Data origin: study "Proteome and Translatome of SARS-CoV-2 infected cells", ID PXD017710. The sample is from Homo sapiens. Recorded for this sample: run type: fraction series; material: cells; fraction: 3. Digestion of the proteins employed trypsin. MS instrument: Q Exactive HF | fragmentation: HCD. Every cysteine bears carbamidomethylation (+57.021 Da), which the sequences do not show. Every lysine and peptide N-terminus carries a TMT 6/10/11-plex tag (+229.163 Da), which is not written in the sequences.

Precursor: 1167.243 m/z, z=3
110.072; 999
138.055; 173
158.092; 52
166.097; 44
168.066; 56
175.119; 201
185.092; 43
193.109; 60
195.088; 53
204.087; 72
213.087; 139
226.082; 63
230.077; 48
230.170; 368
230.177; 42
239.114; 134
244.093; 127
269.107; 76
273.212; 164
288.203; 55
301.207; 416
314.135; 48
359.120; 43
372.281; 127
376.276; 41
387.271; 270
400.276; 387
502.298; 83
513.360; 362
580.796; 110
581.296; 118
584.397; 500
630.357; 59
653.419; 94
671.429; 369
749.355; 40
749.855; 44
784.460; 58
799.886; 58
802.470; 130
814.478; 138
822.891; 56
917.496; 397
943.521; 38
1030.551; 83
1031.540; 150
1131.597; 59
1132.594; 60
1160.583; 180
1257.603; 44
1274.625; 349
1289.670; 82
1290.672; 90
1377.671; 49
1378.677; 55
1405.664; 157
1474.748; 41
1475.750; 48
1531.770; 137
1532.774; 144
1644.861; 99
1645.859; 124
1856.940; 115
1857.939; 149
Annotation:
- 110.072: immonium H
- 158.092: y1-NH3
- 175.119: y1
- 185.092: int(PD-CO)
- 213.087: int(PD)
- 226.082: int(NE-H2O)
- 230.077: int(DN)
- 230.170: whole tag
- 239.114: int(HT)
- 244.093: int(NE)
- 269.107: int(MH)
- 273.212: a1
- 288.203: y2
- 301.207: b1
- 314.135: int(TPD)
- 359.120: int(DNE)
- 372.281: a2
- 387.271: y3
- 400.276: b2
- 502.298: y4
- 513.360: b3
- 584.397: b4
- 630.357: y5
- 653.419: b5-H2O
- 671.429: b5
- 784.460: b6-H2O
- 802.470: b6
- 814.478: y7
- 917.496: b7
- 943.521: y8
- 1030.551: y9
- 1031.540: b8
- 1131.597: y10
- 1132.594: a9
- 1160.583: b9
- 1257.603: b10-NH3
- 1274.625: b10
- 1289.670: y12
- 1290.672: y12 isotope
- 1377.671: a11
- 1378.677: a11 isotope
- 1405.664: b11
- 1474.748: y14
- 1475.750: y14 isotope
- 1531.770: y15
- 1532.774: y15 isotope
- 1644.861: y16
- 1645.859: y16 isotope
- 1856.940: y18
- 1857.939: y18 isotope
First choice: AVLASMDNENMHTPDIGGQGTTSEAIQDVIR [almost certain]
PTMs: only the fixed ones | Elemental formula: C142[13C]4H240N41[15N]O53S2 | Monoisotopic mass: 3498.6922 Da | Matched intensity: 89% | Observed mass: 3498.707 Da | Order taken from the database: H12-T13, P14-D15, G18-Q19, G20-T21, A25-I26